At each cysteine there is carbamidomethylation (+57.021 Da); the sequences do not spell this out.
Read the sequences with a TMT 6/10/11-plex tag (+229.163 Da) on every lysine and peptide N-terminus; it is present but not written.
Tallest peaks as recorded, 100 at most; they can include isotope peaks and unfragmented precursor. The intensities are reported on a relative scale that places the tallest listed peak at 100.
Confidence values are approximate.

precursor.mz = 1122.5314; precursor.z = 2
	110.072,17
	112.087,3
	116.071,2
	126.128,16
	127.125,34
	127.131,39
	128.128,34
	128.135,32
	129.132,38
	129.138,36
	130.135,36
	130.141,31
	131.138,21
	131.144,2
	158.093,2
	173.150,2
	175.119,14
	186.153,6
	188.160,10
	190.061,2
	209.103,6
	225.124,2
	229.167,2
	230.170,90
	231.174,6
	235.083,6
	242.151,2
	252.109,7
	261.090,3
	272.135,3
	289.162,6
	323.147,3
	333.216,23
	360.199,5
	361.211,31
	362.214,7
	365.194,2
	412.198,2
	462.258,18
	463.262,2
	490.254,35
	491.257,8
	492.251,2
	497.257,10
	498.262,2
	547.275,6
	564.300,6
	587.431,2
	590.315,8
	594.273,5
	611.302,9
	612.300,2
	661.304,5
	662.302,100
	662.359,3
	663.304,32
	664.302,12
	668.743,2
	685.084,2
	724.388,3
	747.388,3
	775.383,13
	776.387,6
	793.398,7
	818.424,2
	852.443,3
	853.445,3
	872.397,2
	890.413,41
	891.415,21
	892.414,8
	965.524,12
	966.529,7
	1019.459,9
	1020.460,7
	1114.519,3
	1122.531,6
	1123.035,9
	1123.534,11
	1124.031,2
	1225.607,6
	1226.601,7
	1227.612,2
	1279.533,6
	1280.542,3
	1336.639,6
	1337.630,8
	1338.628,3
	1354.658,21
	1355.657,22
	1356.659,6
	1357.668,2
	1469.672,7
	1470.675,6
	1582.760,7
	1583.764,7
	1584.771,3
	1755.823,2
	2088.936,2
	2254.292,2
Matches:
1. MEGDLN(deam)EMEIQLNHANR, very strong
Mods: deamidation on N6
Elemental formula: C89[13C]4H151N26[15N]O33S2
Precursor mass error: -1.4 ppm
Intensity explained: 93%
Bond coverage: 15 of 16
Measured neutral mass: 2243.048 Da
Order not fixed by the main ion series: M8-E9
Peak labels: 110.072 Imm-H, 112.087 Imm-R-NH3, 126.128 reporter, 127.125 reporter, 127.131 reporter, 128.128 reporter, 128.135 reporter, 129.132 reporter, 129.138 reporter, 130.135 reporter, 130.141 reporter, 131.138 reporter, 131.144 reporter, 158.093 y1-NH3, 175.119 y1, 209.103 internal-HA, 230.170 tag ion, 231.174 tag ion 13C, 242.151 internal-IQ, 252.109 internal-NH, 261.090 internal-EM, 272.135 y2-NH3, 289.162 y2, 323.147 internal-NHA, 333.216 a1, 360.199 y3, 361.211 b1, 362.214 b1 13C, 365.194 internal-LNH, 462.258 a2, 463.262 a2 13C, 490.254 b2, 491.257 b2 13C, 497.257 y4, 498.262 y4 13C, 547.275 b3, 594.273 y5-NH3, 611.302 y5, 612.300 y5 13C, 662.302 b4, 663.304 b4 13C, 664.302 b4 13C2, 724.388 y6, 747.388 a5, 775.383 b5, 776.387 b5 13C, 852.443 y7, 853.445 y7 13C, 872.397 b6-H2O, 890.413 b6, 891.415 b6 13C, 892.414 b6 13C2, 965.524 y8, 966.529 y8 13C, 1019.459 b7, 1020.460 b7 13C, 1122.531 p²⁺, 1123.035 p²⁺ 13C, 1123.534 p²⁺ 13C2, 1124.031 p²⁺ 13C3, 1225.607 y10, 1226.601 y10 13C, 1227.612 y10 13C2, 1279.533 b9, 1280.542 b9 13C, 1336.639 y11-H2O, 1337.630 y11-NH3, 1338.628 y11-NH3 13C, 1354.658 y11, 1355.657 y11 13C, 1356.659 y11 13C2, 1357.668 y11 13C3, 1469.672 y12, 1470.675 y12 13C, 1582.760 y13, 1583.764 y13 13C, 1584.771 y13 13C2

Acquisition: Sample: Mus musculus. Sample details: strain: C57BL/6 background; material: tibialis anterior muscle; health: mixed: healthy and Duchenne muscular dystrophy models; time: 16 weeks of age; multiplexed genotypes: wild type, mdx, mdx52 (3 mice each); fraction: IEF fraction 23. Digest: trypsin. Spectra were recorded on Q Exactive using HCD fragmentation.